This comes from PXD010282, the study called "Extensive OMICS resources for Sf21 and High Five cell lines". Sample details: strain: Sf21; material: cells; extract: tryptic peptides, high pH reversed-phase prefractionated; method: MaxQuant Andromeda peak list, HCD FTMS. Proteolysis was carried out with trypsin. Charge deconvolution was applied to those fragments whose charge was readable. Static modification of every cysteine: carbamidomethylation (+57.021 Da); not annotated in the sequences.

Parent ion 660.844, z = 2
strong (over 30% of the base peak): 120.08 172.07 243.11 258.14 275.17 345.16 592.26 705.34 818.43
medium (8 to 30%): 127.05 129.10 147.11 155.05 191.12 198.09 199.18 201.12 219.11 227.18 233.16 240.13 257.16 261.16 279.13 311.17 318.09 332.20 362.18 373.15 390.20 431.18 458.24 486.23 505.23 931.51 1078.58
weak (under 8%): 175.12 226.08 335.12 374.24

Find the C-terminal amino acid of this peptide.
Residue: lysine (K).

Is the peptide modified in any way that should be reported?
No, none to report.

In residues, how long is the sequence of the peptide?
12 residues in total.

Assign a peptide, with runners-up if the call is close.
GNAFLLLSDDQK
Conf.: 99%
Runners-up: none close

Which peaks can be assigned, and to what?
  147.11 y1
  275.17 y2
  390.20 y3
  505.23 y4
  592.26 y5
  705.34 y6
  818.43 y7
  931.51 y8
  1078.58 y9
  172.07 b2
  243.11 b3
  129.10 y1-H2O
  257.16 y2-H2O
  258.14 y2-NH3
  155.05 b2-NH3
  226.08 b3-NH3
  373.15 b4-NH3
  486.23 b5-NH3
  191.12 int. AF-CO
  199.18 int. LL-CO
  201.12 int. LS
  219.11 int. AF
  227.18 int. LL
  233.16 int. FL-CO
  261.16 int. FL
  318.09 int. SDD
  332.20 int. AFL
  374.24 int. FLL
  431.18 int. LSDD
  120.08 immonium F